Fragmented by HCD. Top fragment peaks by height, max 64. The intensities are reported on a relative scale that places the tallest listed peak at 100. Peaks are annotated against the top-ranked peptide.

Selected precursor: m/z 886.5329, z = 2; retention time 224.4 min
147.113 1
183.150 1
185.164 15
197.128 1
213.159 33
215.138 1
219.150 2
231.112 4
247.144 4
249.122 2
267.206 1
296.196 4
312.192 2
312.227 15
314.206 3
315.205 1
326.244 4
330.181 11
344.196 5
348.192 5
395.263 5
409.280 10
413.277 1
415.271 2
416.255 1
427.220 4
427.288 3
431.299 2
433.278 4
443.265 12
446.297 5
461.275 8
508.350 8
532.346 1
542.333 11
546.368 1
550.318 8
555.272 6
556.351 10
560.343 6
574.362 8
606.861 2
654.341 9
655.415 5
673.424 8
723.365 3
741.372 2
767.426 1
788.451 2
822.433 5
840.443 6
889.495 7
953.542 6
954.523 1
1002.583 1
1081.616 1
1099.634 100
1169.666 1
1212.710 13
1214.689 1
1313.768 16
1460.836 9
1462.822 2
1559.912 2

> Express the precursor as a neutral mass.
1771.051 Da, from (m/z − 1.00728) × 2.

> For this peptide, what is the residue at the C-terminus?
K, that is, lysine.

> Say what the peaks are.
147.11	y1
446.30	y4
788.45	y7
889.50	y8
1002.58	y9
550.32	y10++
1212.71	y11
606.86	y11++
1313.77	y12
1460.84	y13
1559.91	y14
213.16	b2
312.23	b3
560.34	b5
673.42	b6
1099.63	b10
542.33	b5-H2O
655.42	b6-H2O
1081.62	b10-H2O
185.16	a2
532.35	a5
197.13	internal-TL-H2O
215.14	internal-TL
219.15	internal-VF-CO
231.11	internal-FT-H2O
247.14	internal-VF
249.12	internal-FT
312.19	internal-TLP
330.18	internal-VFT-H2O
348.19	internal-VFT
427.22	internal-PLTD
461.28	internal-LVFT
555.27	internal-PLTDQ
654.34	internal-PLTDQV

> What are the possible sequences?
VLVFTLPLTDQVSVIK
Assignment confidence: secure, 99%

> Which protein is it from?
Splicing factor 3A subunit 1 (SF3A1, Q15459), residues 726 to 741.

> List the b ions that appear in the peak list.
b2, b3, b5, b6 and b10.

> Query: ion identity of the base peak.
mz=1099.634; ion=b10; description=the first 10 residues (VLVFTLPLTD), charge 1+

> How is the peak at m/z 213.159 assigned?
The identity of the m/z 213.159 peak is b2: the first 2 residues (VL), charge 1+.